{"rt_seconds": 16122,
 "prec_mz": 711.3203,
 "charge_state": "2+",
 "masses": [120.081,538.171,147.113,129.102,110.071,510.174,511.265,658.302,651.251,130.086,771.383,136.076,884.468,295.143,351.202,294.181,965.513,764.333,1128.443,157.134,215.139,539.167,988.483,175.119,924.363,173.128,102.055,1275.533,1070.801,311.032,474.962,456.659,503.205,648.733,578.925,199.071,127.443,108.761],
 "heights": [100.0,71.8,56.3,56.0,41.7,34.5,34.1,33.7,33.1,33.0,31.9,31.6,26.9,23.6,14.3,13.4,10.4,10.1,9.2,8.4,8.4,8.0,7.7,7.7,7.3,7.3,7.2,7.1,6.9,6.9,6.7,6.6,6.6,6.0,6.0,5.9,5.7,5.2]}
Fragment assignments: 147.113 (y(1)), 294.181 (y(2)), 351.202 (y(3)), 658.302 (y(5)), 771.383 (y(6)), 884.468 (y(7)), 511.265 (y(8)(2+)), 538.171 (b(5)), 651.251 (b(6)), 764.333 (b(7)), 924.363 (b(8)), 1128.443 (b(10)), 1275.533 (b(11)), 129.102 (y(1)-18), 130.086 (y(1)-17), 510.174 (a(5)), 110.071 (immonium H), 120.081 (immonium F)
Candidate sequences:
1. C(pyrocam)AADHIIC(cam)FGFK	0.70
Precursor neutral mass: 1420.626 Da

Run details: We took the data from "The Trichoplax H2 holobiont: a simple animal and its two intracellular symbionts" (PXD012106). The origin of the sample is Trichoplax sp. H2. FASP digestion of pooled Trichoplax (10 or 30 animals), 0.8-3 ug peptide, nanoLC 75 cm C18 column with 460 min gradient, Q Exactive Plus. Proteins were cut into peptides with trypsin. Ions fragmented via HCD.